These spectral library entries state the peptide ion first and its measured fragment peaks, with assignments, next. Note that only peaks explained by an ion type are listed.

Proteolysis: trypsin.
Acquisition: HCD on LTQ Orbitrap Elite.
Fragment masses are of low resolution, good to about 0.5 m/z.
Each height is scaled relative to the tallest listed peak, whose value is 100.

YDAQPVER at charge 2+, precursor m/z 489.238
175.14	8	y1
251.01	24	a2 or y4(2+)
279.12	39	b2
304.14	5	y2
350.17	14	b3
351.19	2	b3+i
403.19	3	y3
460.16	2	b4-H2O
478.19	3	b4
480.26	2	prec-H2O(2+)
483.27	6	y4-NH3
500.35	100	y4
501.35	20	y4+i
610.33	2	y5-H2O
611.35	5	y5-NH3
628.39	13	y5
629.45	5	y5+i
682.36	3	y6-NH3
699.43	41	y6
700.41	14	y6+i
797.42	3	y7-NH3
814.46	23	y7
815.48	9	y7+i
Match confidence: 99%

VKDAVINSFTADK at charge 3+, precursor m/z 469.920
129.10	100	y1-H2O
147.09	51	y1
228.19	40	b2
262.17	34	y2
333.23	41	y3
343.21	29	b3
414.18	49	b4 or b8(2+)
434.25	88	y4
435.23	20	y4+i
513.33	83	b5
581.38	40	y5
626.46	28	b6
668.39	64	y6
764.40	22	y7-H2O
782.40	68	y7
783.37	25	y7+i
Match confidence: 99%

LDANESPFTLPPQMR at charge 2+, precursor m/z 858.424
229.15	4	b2
306.13	4	y2
414.26	5	b4
531.31	5	y4
543.23	6	b5
611.46	8	y5-NH3
628.36	100	y5
629.36	23	y5+i
741.43	8	y6
842.49	9	y7
843.38	4	y7+i
1086.66	75	y9
1087.65	28	y9+i
1173.67	29	y10
1174.74	12	y10+i
1302.71	7	y11
Match confidence: 99%

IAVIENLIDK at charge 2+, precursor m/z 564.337
147.12	5	y1
157.06	38	a2
185.07	100	b2
262.16	10	y2
284.18	27	b3
369.25	4	a4
375.25	7	y3
422.88	5	y7(2+)
470.29	8	y4-H2O
472.46	10	y8(2+)
488.29	5	y4
585.39	3	y5-NH3
602.38	14	y5
603.34	4	y5+i
640.42	3	b6
713.41	5	y6-H2O
731.46	52	y6
732.43	17	y6+i
844.52	75	y7
845.47	25	y7+i
943.59	73	y8
944.61	30	y8+i
1014.67	37	y9
1015.65	16	y9+i
Match confidence: 99%